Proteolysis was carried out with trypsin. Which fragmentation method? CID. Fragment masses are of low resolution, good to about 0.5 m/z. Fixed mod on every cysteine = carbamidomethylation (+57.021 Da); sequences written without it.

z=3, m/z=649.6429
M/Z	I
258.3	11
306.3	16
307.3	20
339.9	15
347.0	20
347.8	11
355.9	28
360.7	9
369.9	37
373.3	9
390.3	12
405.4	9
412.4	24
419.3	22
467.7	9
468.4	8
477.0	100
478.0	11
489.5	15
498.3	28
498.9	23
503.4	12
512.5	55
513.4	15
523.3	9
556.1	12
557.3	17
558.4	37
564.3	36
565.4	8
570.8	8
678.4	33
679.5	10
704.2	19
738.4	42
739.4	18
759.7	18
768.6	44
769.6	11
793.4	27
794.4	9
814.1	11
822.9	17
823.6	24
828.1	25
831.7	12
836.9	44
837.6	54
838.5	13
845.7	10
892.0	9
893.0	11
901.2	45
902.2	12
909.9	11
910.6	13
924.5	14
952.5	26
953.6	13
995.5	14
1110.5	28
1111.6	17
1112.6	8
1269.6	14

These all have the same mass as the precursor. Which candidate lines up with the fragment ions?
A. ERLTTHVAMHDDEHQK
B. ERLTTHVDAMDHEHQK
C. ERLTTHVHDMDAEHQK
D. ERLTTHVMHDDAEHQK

(B)

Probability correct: 0.99
Fragment assignments:
- y5^2+, 339.9
- b6^2+, 369.9
- y3, 412.4
- b7^2+, 419.3
- b8-18^2+, 467.7
- b8^2+, 477.0
- y8^2+, 498.3
- b9-18^2+, 503.4
- b9^2+, 512.5
- y4-18, 523.3
- y9^2+, 556.1
- b14^3+, 558.4
- y5, 678.4
- y5 isotope, 679.5
- b12^2+, 704.2
- b6, 738.4
- b6 isotope, 739.4
- b13^2+, 768.6
- y6, 793.4
- y6 isotope, 794.4
- b14-18^2+, 828.1
- y14^2+, 831.7
- b14^2+, 836.9
- b15-18^2+, 892.0
- b15^2+, 901.2
- y7, 924.5
- b8, 952.5
- b8 isotope, 953.6
- y8, 995.5
- y9, 1110.5
- y9 isotope, 1111.6
- b11, 1269.6